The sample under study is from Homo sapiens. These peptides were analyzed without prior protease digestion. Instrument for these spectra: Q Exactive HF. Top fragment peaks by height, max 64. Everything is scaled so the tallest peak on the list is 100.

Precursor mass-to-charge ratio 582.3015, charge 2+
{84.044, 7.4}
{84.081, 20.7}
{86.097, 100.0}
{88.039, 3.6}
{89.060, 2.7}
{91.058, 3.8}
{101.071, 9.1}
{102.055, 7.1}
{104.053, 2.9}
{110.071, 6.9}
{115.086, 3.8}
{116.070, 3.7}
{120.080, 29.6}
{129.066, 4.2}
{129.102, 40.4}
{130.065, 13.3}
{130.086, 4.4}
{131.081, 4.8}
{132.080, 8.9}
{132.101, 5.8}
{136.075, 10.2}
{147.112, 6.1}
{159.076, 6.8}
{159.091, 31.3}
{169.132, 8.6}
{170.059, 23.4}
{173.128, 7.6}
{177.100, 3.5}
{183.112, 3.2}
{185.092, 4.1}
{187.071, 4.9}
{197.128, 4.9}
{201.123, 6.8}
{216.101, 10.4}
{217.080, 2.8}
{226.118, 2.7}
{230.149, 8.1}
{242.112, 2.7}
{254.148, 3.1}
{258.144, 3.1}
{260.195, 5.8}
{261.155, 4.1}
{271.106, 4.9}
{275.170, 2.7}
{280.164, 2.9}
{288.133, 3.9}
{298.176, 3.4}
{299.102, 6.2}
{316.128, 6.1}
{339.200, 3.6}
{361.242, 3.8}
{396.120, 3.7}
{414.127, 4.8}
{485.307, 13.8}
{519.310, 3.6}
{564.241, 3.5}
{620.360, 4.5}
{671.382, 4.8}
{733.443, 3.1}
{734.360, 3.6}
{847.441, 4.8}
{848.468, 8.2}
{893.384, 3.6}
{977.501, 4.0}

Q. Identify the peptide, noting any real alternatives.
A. WEDITGTTKL
Confidence in the match: secure, 99%

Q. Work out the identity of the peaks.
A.
mz,ion
84.044,immonium E-H2O
84.081,immonium K-NH3
86.097,immonium L/I
88.039,immonium D
102.055,immonium E
132.101,y1
159.091,immonium W
260.195,y2
288.133,a2
316.128,b2
361.242,y3
519.310,y5
620.360,y6
733.443,y7
848.468,y8
977.501,y9

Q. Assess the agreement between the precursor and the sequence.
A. The expected m/z is 582.3008, making the error +1.2 ppm.

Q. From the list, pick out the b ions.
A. b2.

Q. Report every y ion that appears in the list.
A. y1, y2, y3, y5, y6, y7, y8 and y9.